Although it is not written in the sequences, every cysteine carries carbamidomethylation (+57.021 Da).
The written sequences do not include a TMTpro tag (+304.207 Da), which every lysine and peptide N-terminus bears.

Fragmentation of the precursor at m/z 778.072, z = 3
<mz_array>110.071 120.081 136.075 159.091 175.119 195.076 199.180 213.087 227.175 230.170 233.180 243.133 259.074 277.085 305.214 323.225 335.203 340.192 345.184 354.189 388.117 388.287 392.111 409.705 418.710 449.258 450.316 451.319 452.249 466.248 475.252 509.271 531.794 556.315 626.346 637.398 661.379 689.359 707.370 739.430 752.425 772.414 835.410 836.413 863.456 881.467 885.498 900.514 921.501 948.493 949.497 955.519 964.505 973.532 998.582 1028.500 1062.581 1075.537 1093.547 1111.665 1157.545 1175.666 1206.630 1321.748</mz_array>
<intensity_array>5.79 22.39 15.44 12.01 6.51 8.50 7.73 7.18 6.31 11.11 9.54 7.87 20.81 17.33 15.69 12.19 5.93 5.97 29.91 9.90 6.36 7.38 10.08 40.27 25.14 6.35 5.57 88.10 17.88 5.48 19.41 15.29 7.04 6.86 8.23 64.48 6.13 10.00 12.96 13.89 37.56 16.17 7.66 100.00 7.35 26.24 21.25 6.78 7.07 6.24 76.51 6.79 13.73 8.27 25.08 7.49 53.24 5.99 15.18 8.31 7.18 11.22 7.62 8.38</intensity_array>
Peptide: M[Oxidation]GPTELLIEM[Oxidation]EDWK
Assignment confidence: 99%
Modified residues: oxidation on M1 and oxidation on M10
Formula: C91[13C]14H168N18[15N]4O32S2
Monoisotopic mass: 2331.1988 Da
Cleavages seen: 12 of 13
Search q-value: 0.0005
Source protein: Fibrinogen beta chain (FGB, P02675)
Protein positions: 335-348
Taxon: Homo sapiens
Neutral mass: 2331.194 Da
Peak assignments: 451.319 -> y1, 637.398 -> y2, 752.425 -> y3, 881.467 -> y4, 1028.500 -> y5, 1157.545 -> y6, 452.249 -> b1, 509.271 -> b2, 707.370 -> b4, 836.413 -> b5, 949.497 -> b6, 1062.581 -> b7, 1175.666 -> b8, 863.456 -> y4-H2O, 964.505 -> y5-CH4SO, 1093.547 -> y6-CH4SO, 1206.630 -> y7-CH4SO, 689.359 -> b4-H2O, 772.414 -> b5-CH4SO, 885.498 -> b6-CH4SO, 998.582 -> b7-CH4SO, 1111.665 -> b8-CH4SO, 921.501 -> a6, 199.180 -> int LL-CO, 227.175 -> int LL, 243.133 -> int EL, 259.074 -> int EM[Oxidation]-H2O, 277.085 -> int EM[Oxidation], 392.111 -> int M[Oxidation]ED, 159.091 -> imm(W), 305.214 -> whole tag

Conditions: The sample analysed here came from Homo sapiens. Digestion: trypsin. Fragmentation: HCD; instrument: Orbitrap Exploris 480.